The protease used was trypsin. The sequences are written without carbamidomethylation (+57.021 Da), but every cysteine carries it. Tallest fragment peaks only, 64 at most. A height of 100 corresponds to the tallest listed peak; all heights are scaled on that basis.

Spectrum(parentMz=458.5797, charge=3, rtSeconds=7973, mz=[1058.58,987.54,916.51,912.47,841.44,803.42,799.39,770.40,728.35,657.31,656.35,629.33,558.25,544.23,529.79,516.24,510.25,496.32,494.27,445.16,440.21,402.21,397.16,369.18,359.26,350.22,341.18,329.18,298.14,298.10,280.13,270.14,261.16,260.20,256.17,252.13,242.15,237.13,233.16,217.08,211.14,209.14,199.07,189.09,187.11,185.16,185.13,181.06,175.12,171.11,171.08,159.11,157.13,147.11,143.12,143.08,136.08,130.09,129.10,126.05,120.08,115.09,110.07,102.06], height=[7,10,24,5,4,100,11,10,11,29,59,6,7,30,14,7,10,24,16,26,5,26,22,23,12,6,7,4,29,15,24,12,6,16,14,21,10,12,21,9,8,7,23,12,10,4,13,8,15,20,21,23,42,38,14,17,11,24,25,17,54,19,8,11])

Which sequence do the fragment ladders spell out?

A neutral mass of 1372.717 Da follows from the precursor at m/z 458.5797 with charge 3+.

We read the y series from the C-terminus, starting from water plus a proton (19.018):
y1 147.11: +128.09 = K
y2 260.20: +113.09 = L/I
y3 359.26: +99.06 = V
y4 496.32: +137.06 = H
y5 656.35: +160.03 = C(+57.02)
y6 803.42: +147.07 = F
y7 916.51: +113.09 = L/I
y8 987.54: +71.03 = A
y9 1058.58: +71.04 = A
The whole peptide (MH+) lies 315.14 above the last y ion, matching a gap of unknown composition

Putting the steps together: <gap 315.14>AALFCHVLK. This is not a full sequence. L stands for leucine or isoleucine, which have the same mass.

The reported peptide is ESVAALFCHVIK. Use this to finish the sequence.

315.14 Da is ESV, whose residues add up to 315.143.
Peptide mass: 1372.717 Da (calculated).

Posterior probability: 99%
Peaks accounted for:
102.06	a1
110.07	H immonium
115.09	int AA-CO
120.08	F immonium
129.10	y1-H2O
130.09	y1-NH3
143.08	int AA
143.12	int VA-CO
147.11	y1
157.13	int AL-CO
159.11	int SV-CO
171.11	int VA
185.13	int AL
187.11	int SV
189.09	a2
199.07	b2-H2O
209.14	int HV-CO
217.08	b2
233.16	int LF-CO
237.13	int HV
242.15	int VAA
256.17	int AAL
260.20	y2
261.16	int LF
298.10	int CH
298.14	b3-H2O
329.18	int SVAA
350.22	int HVI
359.26	y3
369.18	b4-H2O
397.16	int CHV
402.21	y6 2+
440.21	b5-H2O
445.16	int FCH
494.27	y8 2+
496.32	y4
510.25	int CHVI
529.79	y9 2+
544.23	int FCHV
558.25	int LFCH
656.35	y5
803.42	y6
916.51	y7
987.54	y8
1058.58	y9